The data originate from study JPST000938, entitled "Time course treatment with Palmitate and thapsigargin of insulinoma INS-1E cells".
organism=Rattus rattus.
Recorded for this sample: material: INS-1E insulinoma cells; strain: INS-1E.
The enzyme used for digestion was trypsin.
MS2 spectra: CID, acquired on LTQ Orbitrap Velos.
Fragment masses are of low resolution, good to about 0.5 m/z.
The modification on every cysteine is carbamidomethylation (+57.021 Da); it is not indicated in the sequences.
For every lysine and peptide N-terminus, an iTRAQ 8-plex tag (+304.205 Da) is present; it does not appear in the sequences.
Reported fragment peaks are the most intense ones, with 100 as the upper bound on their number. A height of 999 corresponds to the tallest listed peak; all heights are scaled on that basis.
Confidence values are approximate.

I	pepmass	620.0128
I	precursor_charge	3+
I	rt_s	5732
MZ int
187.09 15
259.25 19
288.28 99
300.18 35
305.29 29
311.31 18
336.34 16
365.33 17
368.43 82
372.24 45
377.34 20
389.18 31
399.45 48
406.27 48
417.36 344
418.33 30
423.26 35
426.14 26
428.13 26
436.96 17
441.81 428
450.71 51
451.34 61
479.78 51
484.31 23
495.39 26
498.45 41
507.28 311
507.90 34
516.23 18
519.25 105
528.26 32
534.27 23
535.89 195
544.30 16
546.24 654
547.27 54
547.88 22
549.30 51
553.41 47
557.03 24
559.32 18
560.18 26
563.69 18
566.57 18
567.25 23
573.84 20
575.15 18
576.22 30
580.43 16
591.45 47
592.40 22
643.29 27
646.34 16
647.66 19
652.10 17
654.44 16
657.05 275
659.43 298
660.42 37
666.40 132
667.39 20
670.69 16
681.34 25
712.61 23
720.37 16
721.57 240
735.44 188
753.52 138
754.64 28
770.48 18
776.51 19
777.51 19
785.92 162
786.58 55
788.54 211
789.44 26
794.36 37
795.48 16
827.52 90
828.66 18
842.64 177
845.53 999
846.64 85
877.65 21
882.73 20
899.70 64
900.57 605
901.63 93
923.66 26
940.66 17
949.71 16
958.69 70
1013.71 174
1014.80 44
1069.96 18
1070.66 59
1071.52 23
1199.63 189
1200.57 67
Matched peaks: y7 (845.53), y4 (546.24), b5 (900.57), y3 (417.36), b6^2 (507.28), y5 (659.43), b9^2 (657.05), b10^2 (721.57), y6 (788.54), b7^2 (535.89), b8 (1199.63), b4-H2O (735.44), b12^2 (842.64), b6 (1013.71), b11^2 (785.92), b4 (753.52), b3 (666.40), y2 (288.28), b5 13C (901.63), y7-H2O (827.52), y7 13C (846.64), y8 (958.69), b8 13C (1200.57), b7 (1070.66), y4 13C (547.27), y8^2 (479.78), b1 (406.27), y9^2 (553.41), b6 13C (1014.80), y5 13C (660.42), y7^2 (423.26), y3 13C (418.33), b4 13C (754.64), y6 13C (789.44), b7 13C (1071.52), b3 13C (667.39), y7-H2O 13C (828.66)
Interpretation: TLFSFLGEIEELR
Estimated confidence: high, 99%
Molecular formula: C79[13C]7H136N19[15N]O25
Theoretical neutral mass: 1857.0191 Da
Bonds covered: 11 of 12
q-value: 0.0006
Source protein: Splicing regulatory glutamine/lysine-rich protein 1 (Srek1, A6I5E3)
Order not shown by the fragments: L2-F3